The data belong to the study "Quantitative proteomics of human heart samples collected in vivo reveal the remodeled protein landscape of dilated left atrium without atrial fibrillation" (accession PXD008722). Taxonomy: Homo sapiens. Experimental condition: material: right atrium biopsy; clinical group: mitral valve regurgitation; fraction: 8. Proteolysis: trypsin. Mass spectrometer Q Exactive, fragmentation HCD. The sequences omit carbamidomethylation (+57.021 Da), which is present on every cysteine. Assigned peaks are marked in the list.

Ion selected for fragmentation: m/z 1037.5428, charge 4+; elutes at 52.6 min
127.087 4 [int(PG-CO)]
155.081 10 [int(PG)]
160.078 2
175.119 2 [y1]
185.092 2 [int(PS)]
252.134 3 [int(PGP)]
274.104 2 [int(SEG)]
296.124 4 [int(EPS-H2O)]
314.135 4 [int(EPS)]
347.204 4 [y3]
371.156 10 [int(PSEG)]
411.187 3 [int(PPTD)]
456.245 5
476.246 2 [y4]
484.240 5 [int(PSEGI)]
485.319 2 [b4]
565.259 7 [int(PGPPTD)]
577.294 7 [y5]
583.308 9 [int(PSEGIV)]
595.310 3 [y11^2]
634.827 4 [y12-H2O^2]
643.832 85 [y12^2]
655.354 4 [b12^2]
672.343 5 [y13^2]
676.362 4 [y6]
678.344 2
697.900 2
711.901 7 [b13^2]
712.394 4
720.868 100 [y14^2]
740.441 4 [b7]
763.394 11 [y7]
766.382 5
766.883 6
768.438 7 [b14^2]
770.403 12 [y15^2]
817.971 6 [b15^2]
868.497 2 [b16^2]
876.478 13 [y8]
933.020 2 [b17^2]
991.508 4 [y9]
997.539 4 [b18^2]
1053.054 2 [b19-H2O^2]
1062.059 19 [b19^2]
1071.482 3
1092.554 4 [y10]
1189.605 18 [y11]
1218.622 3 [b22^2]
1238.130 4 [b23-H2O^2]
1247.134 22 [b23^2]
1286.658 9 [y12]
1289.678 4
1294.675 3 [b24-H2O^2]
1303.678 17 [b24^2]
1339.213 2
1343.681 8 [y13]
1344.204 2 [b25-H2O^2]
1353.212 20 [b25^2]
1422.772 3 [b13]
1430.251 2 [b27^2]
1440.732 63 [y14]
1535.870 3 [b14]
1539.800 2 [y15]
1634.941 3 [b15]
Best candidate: LKSRPSAPWTGQIIVTEEEPSEGIVPGPPTDLSVTEATR via the M+2 peak [confident, 99%]
PTMs: none
Calculated monoisotopic mass: 4144.1328 Da
Explained intensity: 94%
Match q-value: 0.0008
Source protein: Myomesin-1 (MYOM1, P52179)
Position in protein: 613-651
Species: Homo sapiens
Neutral mass: 4146.142 Da (M+2 peak)
Order taken from the database: L1-R4, P5-A7, P8-Q12, P20-E22, A37-T38